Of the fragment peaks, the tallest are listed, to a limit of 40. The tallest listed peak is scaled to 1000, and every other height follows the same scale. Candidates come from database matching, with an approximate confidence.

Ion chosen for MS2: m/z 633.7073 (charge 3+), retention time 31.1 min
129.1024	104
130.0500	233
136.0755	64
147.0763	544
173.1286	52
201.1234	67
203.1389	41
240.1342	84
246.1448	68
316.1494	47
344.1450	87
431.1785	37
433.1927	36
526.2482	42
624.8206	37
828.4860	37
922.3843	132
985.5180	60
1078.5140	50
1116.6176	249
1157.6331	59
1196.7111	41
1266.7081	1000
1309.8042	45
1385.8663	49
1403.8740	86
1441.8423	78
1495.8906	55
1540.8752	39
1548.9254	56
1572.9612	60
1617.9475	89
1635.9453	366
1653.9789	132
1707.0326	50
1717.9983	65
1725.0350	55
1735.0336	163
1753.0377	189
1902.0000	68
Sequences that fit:
#1 EKSLVKLHKQVIYSVQ	probable
Monoisotopic mass: 1898.0989 Da | From protein: G-protein coupled receptor-associated protein LMBRD2 (LMBRD2, Q68DH5) | Protein's organism: Homo sapiens | Precursor neutral mass: 1898.100 Da
Fragment ions: 147.0763 y1, 246.1448 y2, 1441.8423 y12, 1403.8740 b12, 1653.9789 b14, 1753.0377 b15, 130.0500 y1-NH3, 316.1494 y3-NH3, 240.1342 b2-H2O, 1385.8663 b12-H2O, 1548.9254 b13-H2O, 1635.9453 b14-H2O, 1735.0336 b15-H2O, 1725.0350 a15, 173.1286 int SL-CO, 201.1234 int SL, 136.0755 Imm-Y

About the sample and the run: Species sampled: Homo sapiens. Sample conditions: strain: C1R.B*07:02; material: B-lymphoblastoid cells; genotype: transfected with HLA-B*07:02; treatment: uninfected; extract: HLA class I peptides immunopurified with W6/32 antibody; fraction: pool 6. The workflow contained no protease digestion step. Note that the instrument was Q Exactive.